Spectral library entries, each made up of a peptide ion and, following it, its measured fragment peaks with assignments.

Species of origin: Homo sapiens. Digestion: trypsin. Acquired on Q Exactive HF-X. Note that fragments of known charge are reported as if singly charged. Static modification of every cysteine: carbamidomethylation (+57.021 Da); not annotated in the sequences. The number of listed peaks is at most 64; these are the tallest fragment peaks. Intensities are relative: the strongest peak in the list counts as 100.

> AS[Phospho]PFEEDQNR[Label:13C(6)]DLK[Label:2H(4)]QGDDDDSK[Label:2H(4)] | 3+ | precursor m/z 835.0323
> 210.124:3
> 217.134:2
> 220.160:3 "y(2)-H2O"
> 237.164:2
> 238.170:16 "y(2)"
> 314.150:2
> 342.146:3
> 353.197:4 "y(3)"
> 357.192:2
> 468.225:5 "y(4)"
> 471.189:2
> 514.229:3 "b(5)-H3PO4"
> 583.250:5 "y(5)"
> 714.385:2
> 749.673:3
> 755.301:6 "y(7)"
> 758.310:2
> 761.885:2 "b(13)-H3PO4 2+"
> 777.851:4
> 778.341:2
> 785.866:2
> 802.046:4
> 810.403:2
> 865.353:2 "y(8)-H2O"
> 866.339:7 "y(8)-NH3"
> 883.362:6 "y(8)"
> 891.406:2
> 893.381:2
> 1014.452:2
> 1015.473:4
> 1015.481:3 "y(9)"
> 1075.477:3
> 1075.993:6 "y(18)-NH3 2+"
> 1076.469:3
> 1084.024:3
> 1128.559:12 "y(10)"
> 1137.518:2
> 1234.511:6
> 1277.555:5 "b(11)-H3PO4"
> 1347.599:4
> 1552.710:5
> 1571.711:7
> 1629.788:4 "y(14)-H2O"
> 1647.812:11 "y(14)"
> 1669.792:15
> 1762.848:9 "y(15)"
> 1783.775:3
> 1872.875:6
> 1891.884:17 "y(16)"
> 1930.834:4
> 2002.913:11 "y(17)-H2O"
> 2009.877:6
> 2020.925:27 "y(17)"
> 2052.925:4 "b(18)-H3PO4"
> 2124.897:12
> 2132.943:3
> 2167.976:47 "y(18)"
> 2248.051:4
> 2265.045:30 "y(19)"
> 2307.102:2
> 2344.059:13
> 2362.061:79
> 2387.087:18
> 2405.104:100
Assignment confidence: 99%

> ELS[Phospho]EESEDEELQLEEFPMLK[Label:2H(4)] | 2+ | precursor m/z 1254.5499
> 201.124:4
> 215.140:4 "a(2)"
> 217.082:4 "internal ES"
> 225.124:3 "b(2)-H2O"
> 229.100:8 "internal PM"
> 241.082:4 "internal EE-H2O"
> 243.134:6 "b(2)"
> 259.094:7 "internal EE"
> 264.223:11 "y(2)"
> 300.370:5
> 312.158:4 "b(3)-H3PO4"
> 328.116:11
> 342.185:6 "internal PML"
> 370.128:4
> 395.194:6
> 423.188:30
> 441.197:7 "b(4)-H3PO4"
> 461.153:4 "internal ESED"
> 491.311:6
> 492.316:100 "y(4)"
> 534.223:4
> 552.231:29
> 570.242:13 "b(5)-H3PO4"
> 621.253:8
> 639.267:12
> 639.384:35 "y(5)"
> 650.201:4 "b(5)-H2O"
> 657.277:7 "b(6)-H3PO4"
> 668.217:3 "b(5)"
> 732.283:4
> 750.288:5
> 768.293:6
> 768.434:23 "y(6)"
> 786.335:4
> 865.330:4
> 883.331:8
> 897.471:39 "y(7)"
> 899.297:5
> 901.343:3 "b(8)-H3PO4"
> 917.294:4
> 994.372:5
> 1010.557:42 "y(8)"
> 1012.366:4
> 1030.378:12 "b(9)-H3PO4"
> 1120.587:16 "y(9)-H2O"
> 1123.407:9
> 1138.618:34 "y(9)"
> 1141.412:8
> 1159.430:8 "b(10)-H3PO4"
> 1206.049:4
> 1236.484:8
> 1251.704:38 "y(10)"
> 1272.516:11 "b(11)-H3PO4"
> 1380.736:32 "y(11)"
> 1400.559:4 "b(12)-H3PO4"
> 1495.636:4
> 1509.771:18 "y(12)"
> 1624.815:35 "y(13)"
> 1626.805:5
> 1753.842:11 "y(14)"
> 1840.895:22 "y(15)"
> 1841.865:20
> 1951.875:4
> 1969.898:5 "y(16)"
Assignment confidence: 99%